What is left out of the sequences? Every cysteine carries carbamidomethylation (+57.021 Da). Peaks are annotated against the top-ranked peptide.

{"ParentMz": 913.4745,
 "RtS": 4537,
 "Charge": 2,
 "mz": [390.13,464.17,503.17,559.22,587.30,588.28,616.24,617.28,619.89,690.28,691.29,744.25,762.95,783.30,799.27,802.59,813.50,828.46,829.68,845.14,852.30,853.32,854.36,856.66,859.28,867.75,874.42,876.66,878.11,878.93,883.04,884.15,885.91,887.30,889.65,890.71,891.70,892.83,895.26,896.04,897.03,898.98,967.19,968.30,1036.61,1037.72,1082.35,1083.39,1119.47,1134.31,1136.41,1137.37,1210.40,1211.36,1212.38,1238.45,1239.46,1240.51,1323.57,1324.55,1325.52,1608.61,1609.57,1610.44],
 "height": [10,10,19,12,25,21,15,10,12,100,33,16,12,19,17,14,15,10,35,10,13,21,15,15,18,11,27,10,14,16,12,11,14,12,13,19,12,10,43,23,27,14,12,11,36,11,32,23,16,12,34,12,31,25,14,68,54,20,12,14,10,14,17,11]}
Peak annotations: y6 (690.28); b9 (1136.41); y6+i (691.29); y9 (1082.35); y10 (1210.40); y10+i (1211.36); y9+i (1083.39); y7 (853.32); y13^2 (783.30); b4 (503.17); b7 (859.28); b13+i (1609.57); b6 (744.25); b9-17 (1119.47); b5 (616.24); b13 (1608.61); b9+i (1137.37); y11 (1323.57); b3 (390.13); y4 (464.17)
Match: FLELLQDNYPEFVAK (0.99)
Mods: none
Elemental formula: C87H128N18O25
Share of listed intensity explained: 37%
Neutral mass: 1824.934 Da
Order taken from the database: F1-L2, P10-E11, F12-V13, A14-K15

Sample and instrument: Digestion protease: trypsin. Fragmentation by CID. MS2 resolution: low (0.5 m/z tolerance).